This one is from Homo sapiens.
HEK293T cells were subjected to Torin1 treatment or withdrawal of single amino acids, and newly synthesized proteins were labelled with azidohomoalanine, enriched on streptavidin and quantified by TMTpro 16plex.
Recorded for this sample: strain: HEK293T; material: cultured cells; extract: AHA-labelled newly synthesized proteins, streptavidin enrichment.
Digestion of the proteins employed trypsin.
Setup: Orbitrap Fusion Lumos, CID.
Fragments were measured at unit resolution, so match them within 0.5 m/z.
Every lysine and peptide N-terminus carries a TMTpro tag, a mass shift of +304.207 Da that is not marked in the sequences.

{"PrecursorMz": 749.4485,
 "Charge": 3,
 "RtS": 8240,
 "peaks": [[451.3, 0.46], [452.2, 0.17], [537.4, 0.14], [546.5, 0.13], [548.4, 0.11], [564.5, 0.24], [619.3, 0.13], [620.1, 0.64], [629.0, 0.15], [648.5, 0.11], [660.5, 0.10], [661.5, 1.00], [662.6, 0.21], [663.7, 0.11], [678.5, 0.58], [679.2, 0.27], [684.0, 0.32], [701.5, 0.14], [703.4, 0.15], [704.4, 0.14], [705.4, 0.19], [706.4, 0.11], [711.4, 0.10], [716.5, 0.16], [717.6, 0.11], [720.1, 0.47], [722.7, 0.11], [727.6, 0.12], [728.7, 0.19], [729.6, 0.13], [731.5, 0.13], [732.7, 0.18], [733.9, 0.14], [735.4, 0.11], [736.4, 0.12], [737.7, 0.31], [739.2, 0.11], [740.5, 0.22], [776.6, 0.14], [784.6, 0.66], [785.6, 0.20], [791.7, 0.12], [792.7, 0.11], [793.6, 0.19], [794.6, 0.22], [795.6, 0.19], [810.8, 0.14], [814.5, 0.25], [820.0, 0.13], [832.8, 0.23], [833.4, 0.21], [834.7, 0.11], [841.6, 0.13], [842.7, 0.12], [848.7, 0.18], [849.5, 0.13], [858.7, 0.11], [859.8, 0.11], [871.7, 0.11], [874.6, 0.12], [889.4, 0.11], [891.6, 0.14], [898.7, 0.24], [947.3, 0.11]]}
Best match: ALAVTFTTFVTEPLK - 0.90
Molecular formula: C94[13C]14H174N18[15N]4O28
Theoretical neutral mass: 2245.3219 Da
Explained intensity: 42%
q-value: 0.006
Protein match: Chloride channel CLIC-like protein 1 (CLCC1, Q96S66)
Position in protein: 299-313
Taxon: Homo sapiens
Observed mass: 2245.324 Da
Annotated peaks:
m/z 661.5: y3
m/z 784.6: b12-H2O^2
m/z 620.1: y8^2
m/z 678.5: b10^2
m/z 720.1: b11-H2O^2
m/z 451.3: y1
m/z 564.5: y2
m/z 898.7: b14^2
m/z 794.6: y11^2
m/z 662.6: y3 13C
m/z 793.6: b12^2
m/z 452.2: y1 13C
m/z 629.0: b9^2
m/z 891.6: y5